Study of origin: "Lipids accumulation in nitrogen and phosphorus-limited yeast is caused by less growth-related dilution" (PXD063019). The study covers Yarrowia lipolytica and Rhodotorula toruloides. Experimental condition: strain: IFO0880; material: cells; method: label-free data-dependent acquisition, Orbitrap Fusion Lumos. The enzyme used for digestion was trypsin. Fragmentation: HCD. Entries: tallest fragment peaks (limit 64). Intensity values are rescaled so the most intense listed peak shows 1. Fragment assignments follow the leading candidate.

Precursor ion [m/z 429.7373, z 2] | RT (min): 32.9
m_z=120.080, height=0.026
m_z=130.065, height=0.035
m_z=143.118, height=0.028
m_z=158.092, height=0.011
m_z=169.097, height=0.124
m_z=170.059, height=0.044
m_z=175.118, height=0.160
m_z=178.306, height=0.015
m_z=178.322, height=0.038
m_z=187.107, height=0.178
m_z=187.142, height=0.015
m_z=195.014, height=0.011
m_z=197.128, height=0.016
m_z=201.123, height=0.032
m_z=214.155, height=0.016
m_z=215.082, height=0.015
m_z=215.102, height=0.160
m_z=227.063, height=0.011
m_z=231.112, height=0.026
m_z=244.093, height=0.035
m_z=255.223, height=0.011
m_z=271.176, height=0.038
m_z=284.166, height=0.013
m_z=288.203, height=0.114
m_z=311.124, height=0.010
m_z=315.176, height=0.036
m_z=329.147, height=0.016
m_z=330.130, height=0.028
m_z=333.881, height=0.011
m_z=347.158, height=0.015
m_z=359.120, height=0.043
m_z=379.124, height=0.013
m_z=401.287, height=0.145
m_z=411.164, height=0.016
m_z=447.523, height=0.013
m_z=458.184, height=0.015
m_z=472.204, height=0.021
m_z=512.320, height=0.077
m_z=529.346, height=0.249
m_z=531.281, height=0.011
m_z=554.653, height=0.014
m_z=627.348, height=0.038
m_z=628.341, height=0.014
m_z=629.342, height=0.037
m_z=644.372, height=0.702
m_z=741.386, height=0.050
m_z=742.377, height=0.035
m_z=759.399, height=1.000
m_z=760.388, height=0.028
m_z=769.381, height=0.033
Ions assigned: 175.118 y1 +R | 288.203 y2 +I | 401.287 y3 +I | 529.346 y4 +Q | 644.372 y5 +D | 759.399 y6 +D | 215.102 b2 +VD | 330.130 b3 +D | 458.184 b4 +Q | 158.092 y1-NH3 | 271.176 y2-NH3 | 512.320 y4-NH3 | 627.348 y5-NH3 | 741.386 y6-H2O | 742.377 y6-NH3 | 187.107 a2 | 244.093 int(DQ) | 359.120 int(DDQ) | 472.204 int(DDQI)
Putative IDs: {"VDDQIIR": "near certain, 99%"}
PTMs: none
Monoisotopic mass: 857.4607 Da
Error: -0.7 ppm
Intensity explained: 81%
Bonds covered: 6 of 6
Precursor neutral mass: 857.460 Da
Order not fixed by the main ion series: none